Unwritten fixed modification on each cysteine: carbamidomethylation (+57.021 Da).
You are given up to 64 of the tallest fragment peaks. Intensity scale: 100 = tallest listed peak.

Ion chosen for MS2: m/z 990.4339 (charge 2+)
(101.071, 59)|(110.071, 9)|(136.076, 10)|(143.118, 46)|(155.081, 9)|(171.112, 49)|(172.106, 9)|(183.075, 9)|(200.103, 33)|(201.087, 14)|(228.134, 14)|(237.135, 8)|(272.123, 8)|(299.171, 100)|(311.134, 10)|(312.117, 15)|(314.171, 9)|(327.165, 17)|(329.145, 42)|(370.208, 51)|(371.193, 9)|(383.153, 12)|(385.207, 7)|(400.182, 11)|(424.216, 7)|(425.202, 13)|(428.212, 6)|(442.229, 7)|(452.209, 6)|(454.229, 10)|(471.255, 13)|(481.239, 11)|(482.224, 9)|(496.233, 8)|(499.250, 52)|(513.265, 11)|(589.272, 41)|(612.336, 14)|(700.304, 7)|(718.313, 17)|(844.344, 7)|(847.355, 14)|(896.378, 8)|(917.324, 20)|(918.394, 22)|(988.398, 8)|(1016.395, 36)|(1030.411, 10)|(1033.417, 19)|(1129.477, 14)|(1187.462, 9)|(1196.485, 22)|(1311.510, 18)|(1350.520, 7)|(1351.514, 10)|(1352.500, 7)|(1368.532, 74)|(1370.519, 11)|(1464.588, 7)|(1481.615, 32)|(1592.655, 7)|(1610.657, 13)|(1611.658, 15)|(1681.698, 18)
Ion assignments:
m/z 452.209: y4
m/z 589.272: y5
m/z 718.313: y6
m/z 847.355: y7
m/z 918.394: y8
m/z 1033.417: y9
m/z 1196.485: y10
m/z 1311.510: y11
m/z 1368.532: y12
m/z 1481.615: y13
m/z 1610.657: y14
m/z 1681.698: y15
m/z 171.112: b2
m/z 299.171: b3
m/z 370.208: b4
m/z 499.250: b5
m/z 612.336: b6
m/z 700.304: y6-H2O
m/z 1016.395: y9-NH3
m/z 1350.520: y12-H2O
m/z 1351.514: y12-NH3
m/z 1464.588: y13-NH3
m/z 1592.655: y14-H2O
m/z 896.378: y16-H2O++
m/z 481.239: b5-H2O
m/z 482.224: b5-NH3
m/z 143.118: a2
m/z 471.255: a5
m/z 172.106: int QA-CO
m/z 183.075: int AE-H2O
m/z 200.103: int QA
m/z 201.087: int AE
m/z 228.134: int VQ
m/z 237.135: int HV
m/z 311.134: int QAE-H2O
m/z 314.171: int AEL
m/z 329.145: int QAE
m/z 371.193: int AELG
m/z 428.212: int VQAE
m/z 442.229: int QAEL
m/z 101.071: immonium Q
m/z 110.071: immonium H
m/z 136.076: immonium Y
m/z 1611.658: y14 isotope
Peptide call: AVQAELGDYDAEEHVGNY (99%)
Chemical formula: C85H122N22O33
Calculated monoisotopic mass: 1978.8545 Da
Precursor error: -0.6 ppm
Intensity explained: 82%
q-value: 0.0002
Source protein: Band 4.1-like protein 1 (EPB41L1, Q9H4G0)
Position in protein: 219-236
Taxon: Homo sapiens
Stretches of unproven order: A1-V2, V15-Y18

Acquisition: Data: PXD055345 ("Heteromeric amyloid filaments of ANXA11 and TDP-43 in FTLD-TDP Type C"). Organism(s): Homo sapiens. Sample details: material: prefrontal cortex, sarkosyl-insoluble filament extract; clinical group: FTLD-TDP type C; extract: sarkosyl-insoluble, chymotrypsin digest; fraction: 1. Protease: chymotrypsin. Precursors were fragmented using HCD; instrument: Q Exactive Plus.